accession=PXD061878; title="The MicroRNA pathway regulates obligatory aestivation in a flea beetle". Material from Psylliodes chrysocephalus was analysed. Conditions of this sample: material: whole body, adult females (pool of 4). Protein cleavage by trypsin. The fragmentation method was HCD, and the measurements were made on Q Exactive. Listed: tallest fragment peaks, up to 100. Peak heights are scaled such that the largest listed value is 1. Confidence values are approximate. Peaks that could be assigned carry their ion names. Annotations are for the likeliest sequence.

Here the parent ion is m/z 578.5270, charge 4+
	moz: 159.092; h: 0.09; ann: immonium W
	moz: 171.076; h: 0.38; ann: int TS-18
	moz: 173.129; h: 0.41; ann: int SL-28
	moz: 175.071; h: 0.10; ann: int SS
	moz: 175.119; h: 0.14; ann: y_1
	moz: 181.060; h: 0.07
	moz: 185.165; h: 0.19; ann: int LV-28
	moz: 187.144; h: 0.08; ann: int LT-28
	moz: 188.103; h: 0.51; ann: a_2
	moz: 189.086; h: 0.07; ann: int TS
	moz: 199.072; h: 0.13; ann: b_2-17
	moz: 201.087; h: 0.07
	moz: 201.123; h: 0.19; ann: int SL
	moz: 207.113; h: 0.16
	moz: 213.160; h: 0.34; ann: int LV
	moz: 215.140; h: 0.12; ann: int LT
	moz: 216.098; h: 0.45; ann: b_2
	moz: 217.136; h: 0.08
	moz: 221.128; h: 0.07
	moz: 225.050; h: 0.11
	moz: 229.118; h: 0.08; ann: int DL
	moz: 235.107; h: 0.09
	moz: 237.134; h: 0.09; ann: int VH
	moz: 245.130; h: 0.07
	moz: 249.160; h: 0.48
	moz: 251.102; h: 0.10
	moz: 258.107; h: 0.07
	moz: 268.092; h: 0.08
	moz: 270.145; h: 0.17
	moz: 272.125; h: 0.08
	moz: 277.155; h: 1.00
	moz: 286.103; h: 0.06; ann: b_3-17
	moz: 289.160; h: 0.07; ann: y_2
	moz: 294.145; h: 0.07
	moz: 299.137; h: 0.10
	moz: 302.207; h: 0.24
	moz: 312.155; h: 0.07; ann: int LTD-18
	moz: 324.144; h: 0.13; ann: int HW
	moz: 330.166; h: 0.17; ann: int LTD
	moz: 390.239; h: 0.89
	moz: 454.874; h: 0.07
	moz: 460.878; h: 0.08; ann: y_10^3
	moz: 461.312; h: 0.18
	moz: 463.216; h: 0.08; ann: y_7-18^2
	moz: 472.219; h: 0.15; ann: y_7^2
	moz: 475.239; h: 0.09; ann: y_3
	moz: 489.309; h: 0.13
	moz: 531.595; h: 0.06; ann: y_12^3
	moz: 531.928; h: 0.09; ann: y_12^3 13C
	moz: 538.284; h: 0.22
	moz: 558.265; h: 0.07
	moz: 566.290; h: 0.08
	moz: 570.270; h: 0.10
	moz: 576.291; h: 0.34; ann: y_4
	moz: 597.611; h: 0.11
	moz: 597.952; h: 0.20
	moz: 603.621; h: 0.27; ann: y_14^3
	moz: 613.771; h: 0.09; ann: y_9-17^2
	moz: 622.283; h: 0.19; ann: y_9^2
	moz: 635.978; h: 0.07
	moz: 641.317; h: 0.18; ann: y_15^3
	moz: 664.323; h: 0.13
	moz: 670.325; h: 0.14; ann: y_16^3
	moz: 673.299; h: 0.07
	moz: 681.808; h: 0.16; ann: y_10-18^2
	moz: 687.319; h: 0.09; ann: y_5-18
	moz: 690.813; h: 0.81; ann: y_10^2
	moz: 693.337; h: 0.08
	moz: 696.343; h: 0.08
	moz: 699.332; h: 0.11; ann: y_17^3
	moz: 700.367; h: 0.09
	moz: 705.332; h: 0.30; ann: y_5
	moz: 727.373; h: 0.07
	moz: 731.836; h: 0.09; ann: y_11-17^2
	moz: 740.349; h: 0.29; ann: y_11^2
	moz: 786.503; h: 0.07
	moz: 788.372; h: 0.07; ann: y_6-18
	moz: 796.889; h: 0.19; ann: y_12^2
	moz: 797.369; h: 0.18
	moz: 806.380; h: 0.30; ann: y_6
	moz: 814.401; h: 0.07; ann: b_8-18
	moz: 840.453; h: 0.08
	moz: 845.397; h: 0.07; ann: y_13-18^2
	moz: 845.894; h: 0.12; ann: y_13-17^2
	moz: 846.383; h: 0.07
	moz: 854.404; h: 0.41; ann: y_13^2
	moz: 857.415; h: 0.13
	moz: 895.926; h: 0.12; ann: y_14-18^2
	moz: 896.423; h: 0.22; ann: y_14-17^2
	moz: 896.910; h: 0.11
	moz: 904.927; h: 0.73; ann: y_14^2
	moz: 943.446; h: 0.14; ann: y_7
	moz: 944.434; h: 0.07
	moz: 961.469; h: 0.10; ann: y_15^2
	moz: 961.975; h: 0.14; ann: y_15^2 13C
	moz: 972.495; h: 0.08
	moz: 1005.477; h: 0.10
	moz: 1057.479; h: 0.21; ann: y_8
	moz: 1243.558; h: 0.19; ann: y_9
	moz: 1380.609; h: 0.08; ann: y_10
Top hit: NTSSLTDLVHWNHTETWNR, probability 99%
PTMs: none
Chemical formula: C100H147N31O33
Backbone bonds with an ion: 17 of 18
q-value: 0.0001
Neutral mass: 2310.079 Da
Order not fixed by the main ion series: N1-T2